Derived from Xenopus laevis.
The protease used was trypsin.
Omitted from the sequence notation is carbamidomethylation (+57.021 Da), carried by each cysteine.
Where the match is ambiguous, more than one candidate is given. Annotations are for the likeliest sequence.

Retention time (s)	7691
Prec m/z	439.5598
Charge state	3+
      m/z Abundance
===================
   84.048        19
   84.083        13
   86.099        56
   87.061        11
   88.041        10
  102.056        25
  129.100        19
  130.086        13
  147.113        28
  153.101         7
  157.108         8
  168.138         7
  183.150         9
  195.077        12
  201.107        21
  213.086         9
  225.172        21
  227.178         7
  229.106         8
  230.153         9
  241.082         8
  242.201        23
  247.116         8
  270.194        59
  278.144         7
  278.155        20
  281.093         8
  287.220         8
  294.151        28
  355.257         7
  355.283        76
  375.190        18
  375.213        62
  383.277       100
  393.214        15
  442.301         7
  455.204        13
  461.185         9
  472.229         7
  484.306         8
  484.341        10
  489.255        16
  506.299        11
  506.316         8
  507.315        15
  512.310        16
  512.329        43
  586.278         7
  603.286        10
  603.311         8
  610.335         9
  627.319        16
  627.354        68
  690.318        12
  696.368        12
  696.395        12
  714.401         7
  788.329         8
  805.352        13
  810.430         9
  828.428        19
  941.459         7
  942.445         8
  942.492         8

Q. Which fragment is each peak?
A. 383.277 b3 | 355.283 a3 | 627.354 b5 | 375.213 y3 | 270.194 b2 | 86.099 immonium L/I | 147.113 y1 | 102.056 immonium E | 242.201 a2 | 201.107 int(PM-28) | 278.155 y2 | 828.428 b7 | 84.048 immonium E-18 | 129.100 y1-18 | 512.310 b4 | 489.255 y4 | 84.083 immonium K-17 | 130.086 y1-17 | 805.352 y7 | 696.368 b6-18 | 690.318 y6 | 88.041 immonium D | 603.286 y5 | 810.430 b7-18 | 610.335 b5-17 | 229.106 int(PM) | 942.445 b8 | 788.329 y7-17 | 586.278 y5-17 | 472.229 y4-17 | 227.178 int(LI) | 714.401 b6

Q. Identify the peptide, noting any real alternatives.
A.
#1 RLIEDSNNPMK (0.99)

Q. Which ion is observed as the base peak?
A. At m/z 383.277: b3, corresponding to the first 3 residues (RLI), charge 1+.

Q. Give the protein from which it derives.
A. Serine protease inhibitor A6 (serpina6, Q00387), residues 143 to 153.